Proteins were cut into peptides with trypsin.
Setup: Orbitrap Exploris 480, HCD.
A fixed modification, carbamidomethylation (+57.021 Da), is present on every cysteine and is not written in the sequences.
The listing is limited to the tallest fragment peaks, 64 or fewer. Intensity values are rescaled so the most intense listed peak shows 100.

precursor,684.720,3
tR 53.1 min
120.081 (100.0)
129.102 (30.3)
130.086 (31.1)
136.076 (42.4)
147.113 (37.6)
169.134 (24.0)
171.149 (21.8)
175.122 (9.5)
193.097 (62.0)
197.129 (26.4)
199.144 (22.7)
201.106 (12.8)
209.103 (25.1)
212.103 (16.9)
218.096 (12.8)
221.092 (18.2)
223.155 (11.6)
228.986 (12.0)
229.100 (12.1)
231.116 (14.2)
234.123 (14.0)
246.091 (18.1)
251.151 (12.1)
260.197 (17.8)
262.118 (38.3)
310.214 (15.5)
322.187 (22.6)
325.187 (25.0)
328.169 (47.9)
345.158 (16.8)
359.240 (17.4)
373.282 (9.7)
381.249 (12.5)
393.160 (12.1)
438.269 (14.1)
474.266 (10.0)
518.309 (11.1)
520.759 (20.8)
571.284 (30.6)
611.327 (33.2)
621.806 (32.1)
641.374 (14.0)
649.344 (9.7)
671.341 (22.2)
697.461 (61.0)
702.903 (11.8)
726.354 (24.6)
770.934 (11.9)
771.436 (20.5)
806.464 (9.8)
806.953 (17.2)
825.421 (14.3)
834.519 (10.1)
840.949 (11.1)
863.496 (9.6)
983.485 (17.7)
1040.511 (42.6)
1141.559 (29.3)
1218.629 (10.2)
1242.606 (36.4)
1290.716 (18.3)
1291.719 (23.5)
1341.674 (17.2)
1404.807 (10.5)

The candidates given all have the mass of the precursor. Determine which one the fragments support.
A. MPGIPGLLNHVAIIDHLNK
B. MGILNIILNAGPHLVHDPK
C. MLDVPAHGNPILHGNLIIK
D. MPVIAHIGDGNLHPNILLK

MPVIAHIGDGNLHPNILLK (D).

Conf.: 0.99
Peak assignments: 697.461 is y6, 328.169 is b3, 147.113 is y1, 130.086 is y1-17, 129.102 is y1-18, 325.187 is internal PNI, 1291.719 is y12 13C, 322.187 is internal IAH, 771.436 is y14^2 13C, 1290.716 is y12, 260.197 is y2, 310.214 is internal PVI, 438.269 is internal PNIL, 201.106 is a2, 381.249 is internal PVIA, 229.100 is b2, 770.934 is y14^2, 518.309 is internal PVIAH, 1218.629 is b12, 834.519 is y7, 649.344 is b6, 373.282 is y3